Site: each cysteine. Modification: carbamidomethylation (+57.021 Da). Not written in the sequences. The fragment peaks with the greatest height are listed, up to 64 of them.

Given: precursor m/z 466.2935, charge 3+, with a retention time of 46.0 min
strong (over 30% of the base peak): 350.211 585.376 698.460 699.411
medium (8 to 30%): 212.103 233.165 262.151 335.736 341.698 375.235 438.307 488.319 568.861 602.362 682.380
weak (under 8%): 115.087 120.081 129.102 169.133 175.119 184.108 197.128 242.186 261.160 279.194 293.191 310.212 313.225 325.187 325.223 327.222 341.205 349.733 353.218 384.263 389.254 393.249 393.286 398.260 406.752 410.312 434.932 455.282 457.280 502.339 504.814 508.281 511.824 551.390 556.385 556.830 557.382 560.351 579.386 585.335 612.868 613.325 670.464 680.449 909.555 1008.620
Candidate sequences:
1. FLKPVIPNLLSR: 0.99
Chemical formula: C67H113N17O15 | Theoretical neutral mass: 1395.8602 Da | Mass error: -1.1 ppm | Intensity explained: 84%
Ions assigned:
120.081 immonium F
169.133 internal-PV-CO
175.119 y1
184.108 internal-PN-CO
197.128 internal-PV
212.103 internal-PN
233.165 a2
242.186 internal-LK
261.160 b2
262.151 y2
293.191 b5²⁺
310.212 internal-PVI
325.187 internal-IPN
325.223 internal-KPV
341.205 y6-H2O²⁺
341.698 y6-NH3²⁺
349.733 b6²⁺
350.211 y6²⁺
375.235 y3
389.254 b3
398.260 b7²⁺
406.752 y7²⁺
438.307 internal-LKPV
455.282 b8²⁺
488.319 y4
504.814 y9²⁺
511.824 b9²⁺
557.382 a5
560.351 y10-NH3²⁺
568.861 y10²⁺
585.335 y5-NH3
585.376 b5
602.362 y5
670.464 a6
680.449 b6-H2O
698.460 b6
699.411 y6
909.555 b8
1008.620 y9

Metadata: Sample conditions: run type: standard. The spectra were recorded with HCD fragmentation. Sample: chemically synthesised peptides.